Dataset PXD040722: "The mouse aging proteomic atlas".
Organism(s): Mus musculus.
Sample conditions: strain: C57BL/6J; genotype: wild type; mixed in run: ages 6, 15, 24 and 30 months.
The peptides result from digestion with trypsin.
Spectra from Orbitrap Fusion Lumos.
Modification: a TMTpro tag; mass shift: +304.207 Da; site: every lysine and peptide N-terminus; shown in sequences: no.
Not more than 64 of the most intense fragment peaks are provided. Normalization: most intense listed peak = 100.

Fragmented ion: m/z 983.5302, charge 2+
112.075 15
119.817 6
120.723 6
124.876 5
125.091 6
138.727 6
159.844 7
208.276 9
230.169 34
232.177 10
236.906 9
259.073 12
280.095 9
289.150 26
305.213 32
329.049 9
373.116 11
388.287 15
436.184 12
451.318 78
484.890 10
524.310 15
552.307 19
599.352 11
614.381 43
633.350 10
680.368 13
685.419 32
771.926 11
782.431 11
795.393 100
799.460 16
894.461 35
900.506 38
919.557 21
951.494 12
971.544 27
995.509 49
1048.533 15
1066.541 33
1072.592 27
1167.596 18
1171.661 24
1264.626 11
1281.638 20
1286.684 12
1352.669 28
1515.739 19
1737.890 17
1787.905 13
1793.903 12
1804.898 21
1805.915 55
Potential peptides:
1) GW[Trp->Kynurenin]QDVTATNAYK (0.90)
Chemical formula: C75[13C]14H138N18[15N]4O27 | Mass error: +0.3 ppm | Bonds covered: 10 of 11 | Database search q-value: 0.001 | Taxon: Mus musculus | Neutral mass: 1965.046 Da | Residues whose order the peaks leave open: G1-W2
Interpreted peaks:
305.213 → cleaved tag
451.318 → y1
524.310 → a2
552.307 → b2
614.381 → y2
680.368 → b3
685.419 → y3
782.431 → y4-NH3
795.393 → b4
799.460 → y4
894.461 → b5
900.506 → y5
971.544 → y6
995.509 → b6
1048.533 → b7-H2O
1066.541 → b7
1072.592 → y7
1167.596 → b8
1171.661 → y8
1281.638 → b9
1286.684 → y9
1352.669 → b10
1515.739 → b11